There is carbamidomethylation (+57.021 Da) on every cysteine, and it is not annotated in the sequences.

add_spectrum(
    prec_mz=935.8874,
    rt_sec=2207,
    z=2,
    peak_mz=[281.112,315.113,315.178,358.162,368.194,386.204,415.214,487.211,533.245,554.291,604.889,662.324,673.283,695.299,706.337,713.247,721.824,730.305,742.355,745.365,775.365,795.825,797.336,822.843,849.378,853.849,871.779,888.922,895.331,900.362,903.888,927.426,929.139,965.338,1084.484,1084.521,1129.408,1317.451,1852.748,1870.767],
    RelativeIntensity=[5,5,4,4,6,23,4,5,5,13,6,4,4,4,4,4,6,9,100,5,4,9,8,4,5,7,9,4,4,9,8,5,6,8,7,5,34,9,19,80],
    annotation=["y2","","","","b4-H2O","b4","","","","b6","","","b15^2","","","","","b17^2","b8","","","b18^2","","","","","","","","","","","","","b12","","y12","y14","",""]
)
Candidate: KDAAPAGMPGGMGGM[+15.9949]GGMDF (fairly confident, 85%)
Mods: oxidation on M15
Elemental formula: C76H119N21O26S4
Monoisotopic mass: 1869.7518 Da
Precursor mass error: +4.5 ppm
Intensity explained: 47%
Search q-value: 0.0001
Protein's organism: Brucella abortus
Order not shown by the fragments: K1-A4, P5-A6, G7-M8, P9-M12, G13-M15, D19-F20

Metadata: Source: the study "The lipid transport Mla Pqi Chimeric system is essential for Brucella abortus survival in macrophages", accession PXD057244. The sample is from Brucella abortus. The sample was digested using trypsin. The instrument used was timsTOF Pro.